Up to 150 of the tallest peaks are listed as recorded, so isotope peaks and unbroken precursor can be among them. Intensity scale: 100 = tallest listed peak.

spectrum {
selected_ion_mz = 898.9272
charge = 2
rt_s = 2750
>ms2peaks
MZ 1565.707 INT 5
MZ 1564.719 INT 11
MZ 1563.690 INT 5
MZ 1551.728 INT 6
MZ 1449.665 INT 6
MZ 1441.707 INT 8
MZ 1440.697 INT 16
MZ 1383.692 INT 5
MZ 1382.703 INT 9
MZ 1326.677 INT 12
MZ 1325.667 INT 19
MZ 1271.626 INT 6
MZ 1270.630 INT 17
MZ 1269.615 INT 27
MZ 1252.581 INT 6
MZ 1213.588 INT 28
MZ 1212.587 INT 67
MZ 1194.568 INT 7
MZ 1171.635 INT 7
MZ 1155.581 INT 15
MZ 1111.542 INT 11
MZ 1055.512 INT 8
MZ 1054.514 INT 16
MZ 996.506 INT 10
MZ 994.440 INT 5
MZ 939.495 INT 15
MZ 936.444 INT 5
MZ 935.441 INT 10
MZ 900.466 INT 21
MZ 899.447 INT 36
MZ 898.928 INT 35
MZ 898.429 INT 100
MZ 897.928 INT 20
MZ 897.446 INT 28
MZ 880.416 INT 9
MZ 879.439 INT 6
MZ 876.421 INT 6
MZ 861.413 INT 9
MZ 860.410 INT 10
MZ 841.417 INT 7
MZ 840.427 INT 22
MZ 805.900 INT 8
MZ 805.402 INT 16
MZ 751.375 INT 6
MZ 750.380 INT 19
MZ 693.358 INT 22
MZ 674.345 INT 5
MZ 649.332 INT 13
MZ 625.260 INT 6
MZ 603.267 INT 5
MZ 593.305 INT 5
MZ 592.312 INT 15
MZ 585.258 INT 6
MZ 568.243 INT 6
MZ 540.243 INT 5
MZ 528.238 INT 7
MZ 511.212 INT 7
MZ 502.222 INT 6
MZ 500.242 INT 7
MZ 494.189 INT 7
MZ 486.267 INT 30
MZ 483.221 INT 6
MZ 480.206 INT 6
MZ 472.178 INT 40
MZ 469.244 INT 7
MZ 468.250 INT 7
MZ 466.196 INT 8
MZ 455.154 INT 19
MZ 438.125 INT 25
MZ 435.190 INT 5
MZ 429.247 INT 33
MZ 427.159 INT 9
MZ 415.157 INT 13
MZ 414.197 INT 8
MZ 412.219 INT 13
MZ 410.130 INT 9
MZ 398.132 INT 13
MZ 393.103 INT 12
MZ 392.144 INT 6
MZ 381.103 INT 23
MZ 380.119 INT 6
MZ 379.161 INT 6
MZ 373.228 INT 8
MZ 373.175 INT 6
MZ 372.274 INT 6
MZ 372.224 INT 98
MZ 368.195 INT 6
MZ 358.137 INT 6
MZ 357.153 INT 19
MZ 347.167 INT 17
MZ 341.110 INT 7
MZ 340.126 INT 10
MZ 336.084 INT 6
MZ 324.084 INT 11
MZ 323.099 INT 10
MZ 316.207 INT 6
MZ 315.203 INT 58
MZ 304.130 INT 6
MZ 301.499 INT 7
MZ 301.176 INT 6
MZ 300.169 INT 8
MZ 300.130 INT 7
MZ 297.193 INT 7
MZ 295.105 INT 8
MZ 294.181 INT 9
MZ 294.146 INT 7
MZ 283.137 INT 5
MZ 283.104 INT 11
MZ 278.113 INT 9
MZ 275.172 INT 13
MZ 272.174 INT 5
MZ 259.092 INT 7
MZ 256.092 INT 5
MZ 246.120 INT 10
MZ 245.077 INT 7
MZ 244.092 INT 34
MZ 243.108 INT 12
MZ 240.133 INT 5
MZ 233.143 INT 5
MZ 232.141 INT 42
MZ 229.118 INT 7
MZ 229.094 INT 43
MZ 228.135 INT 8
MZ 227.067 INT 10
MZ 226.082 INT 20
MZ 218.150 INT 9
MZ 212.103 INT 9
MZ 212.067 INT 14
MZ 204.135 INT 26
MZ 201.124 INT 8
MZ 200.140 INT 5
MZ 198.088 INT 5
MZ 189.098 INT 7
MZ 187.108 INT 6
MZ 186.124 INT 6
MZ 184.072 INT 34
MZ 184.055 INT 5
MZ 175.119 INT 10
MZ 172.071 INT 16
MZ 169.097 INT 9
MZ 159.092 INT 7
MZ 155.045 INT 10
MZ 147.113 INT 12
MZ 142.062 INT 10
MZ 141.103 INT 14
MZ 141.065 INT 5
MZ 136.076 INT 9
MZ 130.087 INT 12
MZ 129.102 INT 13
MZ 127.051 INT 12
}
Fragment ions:
y11+: 1212.59
y3+: 315.20
b2+: 229.09
b4+: 472.18
parent++: 898.93
y4+: 429.25
y11+ M+1: 1213.59
y7+: 840.43
y6+: 693.36
b3+: 357.15
b4-NH3+: 455.15
y12+: 1325.67
y13+: 1440.70
y9+: 1054.51
y5+: 592.31
y10+: 1155.58
y8+: 939.50
b2-NH3+: 212.07
y1-H2O+: 129.10
y4-NH3+: 412.22
y1+: 147.11
y1-NH3+: 130.09
y12+ M+1: 1326.68
b3-NH3+: 340.13
immonium Y: 136.08
y2+: 218.15
y13+ M+1: 1441.71
QDLG internal: 414.20
y2-NH3+: 201.12
y9+ M+1: 1055.51
y3-H2O+: 297.19
y11-H2O+: 1194.57
TYN internal: 379.16
y3+ M+1: 316.21
GTDV internal: 373.18
b5-NH3+: 568.24
NQD internal: 358.14
b5+: 585.26
b6-NH3+: 625.26
y14-NH3+: 1551.73
y2-H2O+: 200.14
Peptide candidates:
* [+57.0215]-GNQDLGTDVFTYNPAK (prob. 0.65)

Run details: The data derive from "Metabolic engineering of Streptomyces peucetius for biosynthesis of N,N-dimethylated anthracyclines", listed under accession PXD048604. In terms of species, the sample is from Streptomyces peucetius subsp. caesius. Proteolytic enzyme: trypsin. Mass spectrometer: Q Exactive HF. Fragmentation method: HCD.